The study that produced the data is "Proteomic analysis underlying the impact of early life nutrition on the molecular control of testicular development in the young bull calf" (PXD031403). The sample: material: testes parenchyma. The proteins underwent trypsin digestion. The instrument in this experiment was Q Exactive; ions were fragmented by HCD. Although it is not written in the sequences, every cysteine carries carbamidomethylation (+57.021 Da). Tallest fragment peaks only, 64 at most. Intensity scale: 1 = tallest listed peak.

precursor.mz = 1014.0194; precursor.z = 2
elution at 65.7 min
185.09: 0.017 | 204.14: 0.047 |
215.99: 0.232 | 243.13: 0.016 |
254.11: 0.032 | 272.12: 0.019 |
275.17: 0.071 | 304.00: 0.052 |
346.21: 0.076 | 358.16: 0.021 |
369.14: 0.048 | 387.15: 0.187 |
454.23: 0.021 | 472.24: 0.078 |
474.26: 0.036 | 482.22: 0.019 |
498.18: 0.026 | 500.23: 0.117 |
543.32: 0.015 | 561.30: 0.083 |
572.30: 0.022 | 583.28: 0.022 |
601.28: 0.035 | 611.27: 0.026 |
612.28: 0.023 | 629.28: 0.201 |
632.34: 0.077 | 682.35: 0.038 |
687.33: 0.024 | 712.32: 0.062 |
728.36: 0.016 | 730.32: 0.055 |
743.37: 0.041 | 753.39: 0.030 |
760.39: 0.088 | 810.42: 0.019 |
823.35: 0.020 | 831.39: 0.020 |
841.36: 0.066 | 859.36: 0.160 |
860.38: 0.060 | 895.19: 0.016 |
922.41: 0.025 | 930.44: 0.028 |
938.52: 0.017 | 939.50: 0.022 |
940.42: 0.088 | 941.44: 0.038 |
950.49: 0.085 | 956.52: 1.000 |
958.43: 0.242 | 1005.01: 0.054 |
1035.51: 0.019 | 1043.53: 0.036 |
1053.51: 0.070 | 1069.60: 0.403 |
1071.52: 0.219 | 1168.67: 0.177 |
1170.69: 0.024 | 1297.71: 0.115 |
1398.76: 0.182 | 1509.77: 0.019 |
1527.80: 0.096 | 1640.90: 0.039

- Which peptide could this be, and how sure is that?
  PSSDLETEVLPVQASQAAGK [0.99]

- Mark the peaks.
  b2 185.09
y2 204.14
internal LE 243.13
b3-18 254.11
b3 272.12
y3 275.17
y4 346.21
b4-18 369.14
b4 387.15
a5 472.24
y5 474.26
b5-18 482.22
b5 500.23
y6 561.30
a6 601.28
b6-18 611.27
b6 629.28
y7 632.34
b7-18 712.32
b7 730.32
y8-17 743.37
y8 760.39
b8-18 841.36
b8 859.36
a9 930.44
y10-17 939.50
b9-18 940.42
y10 956.52
b9 958.43
p-18^2 1005.01
b10-18 1053.51
y11 1069.60
b10 1071.52
y12 1168.67
y13 1297.71
y14 1398.76
y15-18 1509.77
y15 1527.80
y16 1640.90

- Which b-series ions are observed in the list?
  b2, b3, b4, b5, b6, b7, b8, b9 and b10.